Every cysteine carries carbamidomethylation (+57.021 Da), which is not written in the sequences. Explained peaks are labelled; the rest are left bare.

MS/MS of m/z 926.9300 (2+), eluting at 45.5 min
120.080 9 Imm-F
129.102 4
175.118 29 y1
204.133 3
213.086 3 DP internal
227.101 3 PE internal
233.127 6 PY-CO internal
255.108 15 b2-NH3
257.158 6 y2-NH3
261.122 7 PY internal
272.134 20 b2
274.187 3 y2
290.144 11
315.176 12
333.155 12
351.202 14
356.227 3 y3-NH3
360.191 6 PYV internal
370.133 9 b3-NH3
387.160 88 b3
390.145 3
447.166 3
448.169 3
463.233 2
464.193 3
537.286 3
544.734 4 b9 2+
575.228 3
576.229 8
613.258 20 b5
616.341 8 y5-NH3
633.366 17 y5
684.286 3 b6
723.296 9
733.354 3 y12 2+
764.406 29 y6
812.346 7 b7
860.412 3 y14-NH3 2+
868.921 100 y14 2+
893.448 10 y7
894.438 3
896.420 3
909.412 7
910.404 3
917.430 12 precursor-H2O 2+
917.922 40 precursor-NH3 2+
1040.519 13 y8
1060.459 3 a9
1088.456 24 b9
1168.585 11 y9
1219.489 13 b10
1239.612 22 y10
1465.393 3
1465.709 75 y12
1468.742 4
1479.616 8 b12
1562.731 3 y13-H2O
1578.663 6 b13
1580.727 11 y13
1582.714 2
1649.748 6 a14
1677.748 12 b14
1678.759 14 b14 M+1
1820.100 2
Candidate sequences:
- DRDPEAQFEMPYVVR at M+1: high, 90%
Modified residues: none
Chemical formula: C81H122N22O26S
Calculated monoisotopic mass: 1850.8621 Da
Species: Homo sapiens
Observed mass: 1851.845 Da (M+1 peak)

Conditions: Sample source (organism): Homo sapiens. The protein sample was treated with trypsin for digestion. How were the ions fragmented? By HCD.